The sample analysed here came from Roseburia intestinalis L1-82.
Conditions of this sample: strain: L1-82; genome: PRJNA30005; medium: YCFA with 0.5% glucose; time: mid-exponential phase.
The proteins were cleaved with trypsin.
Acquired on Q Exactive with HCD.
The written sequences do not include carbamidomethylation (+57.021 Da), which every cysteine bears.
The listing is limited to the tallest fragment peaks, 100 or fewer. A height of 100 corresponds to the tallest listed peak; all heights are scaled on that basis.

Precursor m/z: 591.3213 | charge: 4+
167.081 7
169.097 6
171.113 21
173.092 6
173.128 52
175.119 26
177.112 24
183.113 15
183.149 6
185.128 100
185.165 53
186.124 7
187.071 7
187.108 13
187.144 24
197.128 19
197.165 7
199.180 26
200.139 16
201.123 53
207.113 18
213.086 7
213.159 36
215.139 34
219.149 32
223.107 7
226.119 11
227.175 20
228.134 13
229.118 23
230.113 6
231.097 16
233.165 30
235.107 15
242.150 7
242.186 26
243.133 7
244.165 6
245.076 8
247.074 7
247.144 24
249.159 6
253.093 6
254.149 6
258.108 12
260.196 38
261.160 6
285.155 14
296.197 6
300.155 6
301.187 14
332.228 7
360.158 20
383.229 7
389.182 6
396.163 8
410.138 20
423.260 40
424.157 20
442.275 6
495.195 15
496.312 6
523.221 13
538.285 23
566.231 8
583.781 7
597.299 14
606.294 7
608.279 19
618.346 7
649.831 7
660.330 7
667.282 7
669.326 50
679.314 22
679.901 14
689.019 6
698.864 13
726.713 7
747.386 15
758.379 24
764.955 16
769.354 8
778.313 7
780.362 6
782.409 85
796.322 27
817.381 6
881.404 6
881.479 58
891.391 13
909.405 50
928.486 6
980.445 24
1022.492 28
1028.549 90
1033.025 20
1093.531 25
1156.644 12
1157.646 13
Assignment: IAIGNDHAATELKFVIMDYLK
Est. probability: 99%
Calculated monoisotopic mass: 2361.2403 Da
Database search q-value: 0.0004
Species: Roseburia intestinalis
Measured neutral mass: 2361.256 Da
Fragment matches: b_2 185.128, y_8 1028.549, y_6 782.409, y_7 881.479, y_5 669.326, y_3 423.260, y_2 260.196, y_2-H2O 242.186, b_11 1093.531, y_4 538.285, y_18 2+ 1033.025, int(IMD) 360.158, int(MDY) 410.138, int(GNDH) 424.157, int(IGN) 285.155, int(IMDY) 523.221, y_9 13C 1157.646, y_9 1156.644, y_19 3+ 726.713, int(AIG) 242.150, y_18 3+ 689.019